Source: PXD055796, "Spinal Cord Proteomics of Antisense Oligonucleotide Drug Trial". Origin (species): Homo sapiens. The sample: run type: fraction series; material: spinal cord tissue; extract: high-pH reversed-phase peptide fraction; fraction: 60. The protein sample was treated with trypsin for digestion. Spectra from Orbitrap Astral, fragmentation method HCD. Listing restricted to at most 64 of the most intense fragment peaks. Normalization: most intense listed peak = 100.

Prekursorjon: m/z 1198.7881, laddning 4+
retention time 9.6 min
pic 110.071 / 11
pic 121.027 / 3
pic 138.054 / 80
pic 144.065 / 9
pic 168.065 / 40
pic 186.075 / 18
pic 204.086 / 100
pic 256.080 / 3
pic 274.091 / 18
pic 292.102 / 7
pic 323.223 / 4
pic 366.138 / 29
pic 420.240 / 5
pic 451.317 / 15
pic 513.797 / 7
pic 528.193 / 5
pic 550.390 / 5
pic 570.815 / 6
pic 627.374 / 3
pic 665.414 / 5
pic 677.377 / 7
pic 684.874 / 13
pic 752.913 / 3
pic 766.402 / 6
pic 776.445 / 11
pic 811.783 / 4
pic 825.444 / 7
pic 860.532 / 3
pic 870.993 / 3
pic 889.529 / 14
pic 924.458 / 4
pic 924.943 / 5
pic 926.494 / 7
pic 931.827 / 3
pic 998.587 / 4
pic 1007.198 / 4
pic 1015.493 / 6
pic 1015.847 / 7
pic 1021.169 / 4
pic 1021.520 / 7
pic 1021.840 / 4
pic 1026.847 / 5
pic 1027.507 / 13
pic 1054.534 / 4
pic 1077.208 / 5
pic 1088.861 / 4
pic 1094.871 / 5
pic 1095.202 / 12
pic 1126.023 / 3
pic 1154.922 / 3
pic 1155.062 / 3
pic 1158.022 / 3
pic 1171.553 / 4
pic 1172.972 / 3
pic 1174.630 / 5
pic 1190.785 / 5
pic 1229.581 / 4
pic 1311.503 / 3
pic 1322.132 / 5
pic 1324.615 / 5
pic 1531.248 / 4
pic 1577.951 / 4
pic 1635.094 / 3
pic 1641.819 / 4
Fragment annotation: no ion series assigned
Candidate peptides: no confident match
Observed mass: 4791.123 Da